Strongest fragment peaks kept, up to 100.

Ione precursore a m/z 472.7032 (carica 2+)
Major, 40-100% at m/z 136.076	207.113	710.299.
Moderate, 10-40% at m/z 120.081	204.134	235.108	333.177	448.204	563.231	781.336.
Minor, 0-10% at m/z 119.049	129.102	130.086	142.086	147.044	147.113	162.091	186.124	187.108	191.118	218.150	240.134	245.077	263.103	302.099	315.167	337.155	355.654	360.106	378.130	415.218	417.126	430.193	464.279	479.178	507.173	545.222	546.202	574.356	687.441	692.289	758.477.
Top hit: YAFDDEGK [0.99]
Mods: none; Error: -0.5 ppm; Explained intensity: 94%; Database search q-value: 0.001; Observed mass: 943.392 Da; Residues whose order the peaks leave open: none
Fragment matches: 147.11 [y1], 204.13 [y2], 333.18 [y3], 448.20 [y4], 563.23 [y5], 710.30 [y6], 355.65 [y6(2+)], 781.34 [y7], 235.11 [b2], 129.10 [y1-H2O], 130.09 [y1-NH3], 186.12 [y2-H2O], 187.11 [y2-NH3], 315.17 [y3-H2O], 430.19 [y4-H2O], 545.22 [y5-H2O], 546.20 [y5-NH3], 692.29 [y6-H2O], 207.11 [a2], 245.08 [internal DE], 263.10 [internal FD], 302.10 [internal DEG], 360.11 [internal DDE], 378.13 [internal FDD], 417.13 [internal DDEG], 507.17 [internal FDDE], 120.08 [immonium F], 136.08 [immonium Y]

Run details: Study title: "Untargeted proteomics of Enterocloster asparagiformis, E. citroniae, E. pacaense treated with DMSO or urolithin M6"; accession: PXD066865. Sample conditions: material: cell lysate; treatment: vehicle (DMSO); time: 4 h. Proteolysis: trypsin. Recorded on Orbitrap Fusion.